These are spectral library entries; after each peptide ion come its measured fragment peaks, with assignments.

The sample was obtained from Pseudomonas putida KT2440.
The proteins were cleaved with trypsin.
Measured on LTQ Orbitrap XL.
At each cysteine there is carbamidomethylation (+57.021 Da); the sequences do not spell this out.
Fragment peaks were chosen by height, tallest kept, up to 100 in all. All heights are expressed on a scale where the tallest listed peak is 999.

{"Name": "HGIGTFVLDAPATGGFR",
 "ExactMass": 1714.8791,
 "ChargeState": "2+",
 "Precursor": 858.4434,
 "peakList": [[120.081, 180, "imm(F)"], [129.102, 604], [161.092, 93], [175.119, 345, "y1+"], [195.088, 957, "b2+"], [290.160, 235, "b3-H2O+"], [308.172, 370, "b3+"], [705.367, 231, "y7+"], [776.401, 999, "y8+"], [826.936, 383], [849.444, 579, "p-H2O++"], [891.421, 201, "y9+"], [940.480, 281, "b9+"], [1004.518, 529, "y10+"], [1021.470, 183], [1021.977, 345], [1023.554, 190], [1103.582, 341, "y11+"], [1408.709, 628, "y14+"], [1521.801, 99, "y15+"]]}
Certainty: 0.99